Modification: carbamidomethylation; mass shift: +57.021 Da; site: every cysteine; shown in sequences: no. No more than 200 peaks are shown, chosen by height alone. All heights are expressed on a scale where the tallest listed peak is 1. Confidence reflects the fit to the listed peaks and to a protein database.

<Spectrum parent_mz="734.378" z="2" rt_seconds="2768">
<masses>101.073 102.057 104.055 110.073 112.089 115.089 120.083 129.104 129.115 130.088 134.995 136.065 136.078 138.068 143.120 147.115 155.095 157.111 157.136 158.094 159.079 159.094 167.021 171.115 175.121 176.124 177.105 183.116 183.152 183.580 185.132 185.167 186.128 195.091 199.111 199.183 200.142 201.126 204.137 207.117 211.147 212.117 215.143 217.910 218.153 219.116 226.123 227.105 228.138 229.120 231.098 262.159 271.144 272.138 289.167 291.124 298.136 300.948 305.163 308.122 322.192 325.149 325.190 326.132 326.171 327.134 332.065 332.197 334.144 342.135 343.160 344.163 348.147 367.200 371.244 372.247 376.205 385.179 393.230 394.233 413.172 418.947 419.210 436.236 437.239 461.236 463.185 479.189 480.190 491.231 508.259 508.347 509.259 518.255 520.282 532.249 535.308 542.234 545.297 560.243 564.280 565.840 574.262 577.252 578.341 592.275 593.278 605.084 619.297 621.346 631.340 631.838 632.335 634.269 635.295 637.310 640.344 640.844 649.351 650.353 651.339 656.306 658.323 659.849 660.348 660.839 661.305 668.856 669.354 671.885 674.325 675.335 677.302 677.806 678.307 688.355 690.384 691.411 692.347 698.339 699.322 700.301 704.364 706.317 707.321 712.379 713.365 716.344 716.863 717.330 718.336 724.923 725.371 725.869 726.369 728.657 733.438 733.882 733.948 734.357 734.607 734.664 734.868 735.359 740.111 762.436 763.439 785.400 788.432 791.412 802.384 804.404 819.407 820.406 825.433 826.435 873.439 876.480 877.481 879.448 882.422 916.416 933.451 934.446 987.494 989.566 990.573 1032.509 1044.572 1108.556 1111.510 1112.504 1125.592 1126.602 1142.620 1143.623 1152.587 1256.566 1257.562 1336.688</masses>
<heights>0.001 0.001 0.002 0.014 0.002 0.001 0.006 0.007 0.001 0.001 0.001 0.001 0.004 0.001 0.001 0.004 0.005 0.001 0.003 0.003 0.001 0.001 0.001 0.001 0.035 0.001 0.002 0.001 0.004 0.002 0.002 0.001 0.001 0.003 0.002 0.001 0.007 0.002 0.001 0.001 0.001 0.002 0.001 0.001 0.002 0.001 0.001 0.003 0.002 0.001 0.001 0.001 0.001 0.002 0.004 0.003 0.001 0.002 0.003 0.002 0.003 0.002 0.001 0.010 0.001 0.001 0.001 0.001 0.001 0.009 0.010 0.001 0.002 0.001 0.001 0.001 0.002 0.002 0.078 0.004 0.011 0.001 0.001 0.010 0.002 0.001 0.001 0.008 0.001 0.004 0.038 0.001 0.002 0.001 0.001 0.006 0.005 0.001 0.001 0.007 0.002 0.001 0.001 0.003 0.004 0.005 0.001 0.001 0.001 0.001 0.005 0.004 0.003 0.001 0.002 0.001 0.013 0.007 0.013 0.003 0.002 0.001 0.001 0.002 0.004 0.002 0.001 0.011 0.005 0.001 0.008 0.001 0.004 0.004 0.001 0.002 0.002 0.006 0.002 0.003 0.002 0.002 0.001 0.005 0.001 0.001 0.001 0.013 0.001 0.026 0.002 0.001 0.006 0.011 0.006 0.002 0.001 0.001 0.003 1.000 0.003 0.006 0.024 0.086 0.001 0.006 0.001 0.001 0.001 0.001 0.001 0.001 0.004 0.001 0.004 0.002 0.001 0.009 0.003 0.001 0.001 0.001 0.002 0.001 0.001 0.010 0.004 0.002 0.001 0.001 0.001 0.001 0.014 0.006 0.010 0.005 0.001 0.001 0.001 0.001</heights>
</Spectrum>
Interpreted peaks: 104.06 is imm(M); 110.07 is imm(H); 112.09 is imm(R-NH3); 120.08 is imm(F); 129.12 is imm(R); 157.11 is y1-H2O; 158.09 is y1-NH3; 175.12 is y1; 176.12 is y1 isotope; 272.14 is y2-NH3; 289.17 is y2; 298.14 is a3; 308.12 is b3-H2O; 326.13 is b3; 327.13 is b3 isotope; 348.15 is internal GHH(+15.99); 419.21 is y3-NH3; 436.24 is y3; 437.24 is y3 isotope; 479.19 is b4; 480.19 is b4 isotope; 518.26 is internal HH(+15.99)LN; 535.31 is y4; 564.28 is a5; 574.26 is b5-H2O; 592.28 is b5; 593.28 is b5 isotope; 640.34 is y10^2; 640.84 is y10^2 isotope; 649.35 is y5; 650.35 is y5 isotope; 660.35 is y11-NH3^2; 668.86 is y11^2; 669.35 is y11^2 isotope; 706.32 is b6; 707.32 is b6 isotope; 725.37 is p-H2O^2; 725.87 is p-NH3^2; 726.37 is p-NH3^2 isotope; 762.44 is y6; 763.44 is y6 isotope; 791.41 is a7; 802.38 is b7-NH3; 819.41 is b7; 820.41 is b7 isotope; 876.48 is y7; 877.48 is y7 isotope; 916.42 is b8-NH3; 933.45 is b8; 989.57 is y8; 990.57 is y8 isotope; 1032.51 is b9; 1125.59 is y9-NH3; 1126.60 is y9-NH3 isotope; 1142.62 is y9; 1143.62 is y9 isotope
Sequence: MGHH(+15.99)LNINVFNR - 99%
Modifications: oxidation on H4 | Elemental formula: C63H98N22O17S | Precursor neutral mass: 1466.741 Da | Order not shown by the fragments: none

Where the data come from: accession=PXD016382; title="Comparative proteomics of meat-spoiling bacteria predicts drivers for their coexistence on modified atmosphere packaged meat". Conditions of this sample: material: bacterial cells; medium: meat simulation medium; time: exponential growth phase. The protein sample was treated with trypsin for digestion. Instrument: Q Exactive HF-X (fragmentation by HCD).